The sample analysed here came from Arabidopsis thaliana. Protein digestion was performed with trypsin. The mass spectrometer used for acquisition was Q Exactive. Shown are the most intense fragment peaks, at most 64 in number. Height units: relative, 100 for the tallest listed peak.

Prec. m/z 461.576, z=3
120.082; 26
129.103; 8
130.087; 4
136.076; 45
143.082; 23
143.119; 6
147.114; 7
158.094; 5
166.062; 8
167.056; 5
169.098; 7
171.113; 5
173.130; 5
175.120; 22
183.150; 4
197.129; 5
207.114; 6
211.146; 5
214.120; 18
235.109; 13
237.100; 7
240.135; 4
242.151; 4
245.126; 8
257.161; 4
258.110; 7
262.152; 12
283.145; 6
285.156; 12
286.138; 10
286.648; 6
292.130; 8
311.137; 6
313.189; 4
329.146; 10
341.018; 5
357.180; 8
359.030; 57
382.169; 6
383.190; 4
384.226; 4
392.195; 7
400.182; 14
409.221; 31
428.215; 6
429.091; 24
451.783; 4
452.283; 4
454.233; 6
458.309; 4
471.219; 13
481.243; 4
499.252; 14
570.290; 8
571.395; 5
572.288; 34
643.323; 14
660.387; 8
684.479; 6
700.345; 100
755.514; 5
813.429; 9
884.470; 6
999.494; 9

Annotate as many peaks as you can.
120.082 (immonium F); 136.076 (immonium Y); 143.082 (b2); 143.119 (int(AV-CO)); 158.094 (y1-NH3); 171.113 (int(AV)); 175.120 (y1); 207.114 (int(AY-CO)); 214.120 (b3); 235.109 (int(AY)); 242.151 (int(AAV)); 245.126 (y2-NH3); 257.161 (a4); 262.152 (y2); 285.156 (b4); 286.648 (y4++); 292.130 (int(GAY)); 313.189 (int(AAAV)); 357.180 (int(AAVD)); 384.226 (b5); 392.195 (y3-NH3); 409.221 (y3); 481.243 (b6-H2O); 499.252 (b6); 570.290 (b7); 572.288 (y4); 643.323 (y5); 700.345 (y6); 813.429 (y7); 884.470 (y8); 999.494 (y9)

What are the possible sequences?
AAAAVDAIGAYFSR - 0.99

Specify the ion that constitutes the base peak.
m/z 700.345 represents y6, namely the last 6 residues (GAYFSR), charge 1+.

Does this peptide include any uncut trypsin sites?
Zero.

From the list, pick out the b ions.
b2, b3, b4, b5, b6 and b7.